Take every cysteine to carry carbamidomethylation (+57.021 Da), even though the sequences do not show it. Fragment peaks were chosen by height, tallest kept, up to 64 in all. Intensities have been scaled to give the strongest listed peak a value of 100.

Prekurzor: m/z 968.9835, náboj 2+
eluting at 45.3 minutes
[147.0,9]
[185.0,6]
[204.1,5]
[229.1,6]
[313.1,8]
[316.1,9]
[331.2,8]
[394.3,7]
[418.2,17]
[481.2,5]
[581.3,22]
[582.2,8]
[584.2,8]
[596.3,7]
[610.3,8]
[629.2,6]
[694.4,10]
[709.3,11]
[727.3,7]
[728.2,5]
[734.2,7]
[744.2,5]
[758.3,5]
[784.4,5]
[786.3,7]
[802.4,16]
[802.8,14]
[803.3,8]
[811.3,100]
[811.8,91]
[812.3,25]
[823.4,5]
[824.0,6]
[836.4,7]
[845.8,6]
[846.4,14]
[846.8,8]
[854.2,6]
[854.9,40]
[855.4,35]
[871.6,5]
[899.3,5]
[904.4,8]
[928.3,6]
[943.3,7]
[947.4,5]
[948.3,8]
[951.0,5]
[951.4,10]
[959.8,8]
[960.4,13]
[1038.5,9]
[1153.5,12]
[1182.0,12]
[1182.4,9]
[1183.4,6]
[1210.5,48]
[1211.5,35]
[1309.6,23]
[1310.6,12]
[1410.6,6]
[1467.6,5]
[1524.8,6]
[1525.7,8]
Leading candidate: IDSPGGTVGDSQEIYSAIK
Confidence: confident
Modifications: none; Molecular formula: C83H133N21O32; Bonds covered: 16 of 18; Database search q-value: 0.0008; Order not fixed by the main ion series: I1-D2, A17-I18
Fragment ions: 811.3: y16++; 1210.5: y11; 854.9: y17++; 1211.5: y11 M+1; 1309.6: y12; 581.3: y5; 418.2: y4; 802.4: y16-H2O++; 1153.5: y10; 1310.6: y12 M+1; 709.3: b8-H2O; 694.4: y6; 951.4: y8; 1038.5: y9; 316.1: b3; 147.0: y1; 313.1: y3-H2O; 959.8: parent-H2O++; 331.2: y3; 582.2: y5 M+1; 610.3: b7-H2O; 727.3: b8; 845.8: y17-H2O++; 1410.6: y13; 1524.8: y15; 229.1: b2; 823.4: y7; 899.3: b10; 784.4: b9; 1467.6: y14

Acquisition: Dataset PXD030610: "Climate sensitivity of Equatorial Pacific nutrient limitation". Surface-seawater microbial communities were sampled at five major sites along a tropical Pacific transect running from iron-limited to nitrogen-limited waters, alongside nutrient-addition bioassays and fluorescence measurements. The metaproteomes, focused on Prochlorococcus nutrient-stress and photosystem proteins, were compared across the iron-to-nitrogen limitation transition. Conditions of this sample: organism: marine plankton community; material: filtered near-surface seawater particles. The protease here was trypsin. The mass spectrometer used for acquisition was Orbitrap Fusion. Fragment m/z values are accurate only to about 0.5.